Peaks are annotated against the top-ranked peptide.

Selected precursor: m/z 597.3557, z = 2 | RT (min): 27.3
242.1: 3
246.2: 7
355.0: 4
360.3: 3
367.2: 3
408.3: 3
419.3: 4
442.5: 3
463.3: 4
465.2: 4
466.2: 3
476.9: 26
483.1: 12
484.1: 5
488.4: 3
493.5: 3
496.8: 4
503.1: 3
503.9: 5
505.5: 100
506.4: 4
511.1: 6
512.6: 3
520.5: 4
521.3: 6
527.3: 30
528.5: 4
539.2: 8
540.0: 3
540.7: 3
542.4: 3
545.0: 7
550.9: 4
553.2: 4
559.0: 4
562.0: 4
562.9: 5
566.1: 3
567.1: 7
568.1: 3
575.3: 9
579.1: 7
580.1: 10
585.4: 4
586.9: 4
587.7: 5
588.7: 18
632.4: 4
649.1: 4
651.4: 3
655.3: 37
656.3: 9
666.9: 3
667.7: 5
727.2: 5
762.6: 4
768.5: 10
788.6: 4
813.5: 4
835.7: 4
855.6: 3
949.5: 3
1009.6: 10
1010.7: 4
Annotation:
b3+	242.1
y2+	246.2
b5-H2O+	408.3
y9++	476.9
y10++	505.5
b6-H2O+	521.3
y5+	527.3
y5+ isotope	528.5
b6+	539.2
b6+ isotope	540.0
precursor-H2O++	588.7
y6+	655.3
y6+ isotope	656.3
y7+	768.5
y8+	855.6
y10+	1009.6
y10+ isotope	1010.7
Likeliest peptide: AIGPSIQPALAR
Assignment confidence: 0.99
Chemical formula: C53H92N16O15
Calculated monoisotopic mass: 1192.6928 Da
Matched intensity: 57%
Backbone bonds with an ion: 7 of 11
Source protein: Importin 1 (Tb09.211.4360, Q38D75)
Residues: 628-639
Neutral mass: 1192.697 Da

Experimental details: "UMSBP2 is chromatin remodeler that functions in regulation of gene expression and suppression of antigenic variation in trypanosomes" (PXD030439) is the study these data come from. Organism(s): Trypanosoma brucei. The protease used was trypsin. Data were collected with CID fragmentation on LTQ Orbitrap. Fragments were measured at unit resolution, so match them within 0.5 m/z.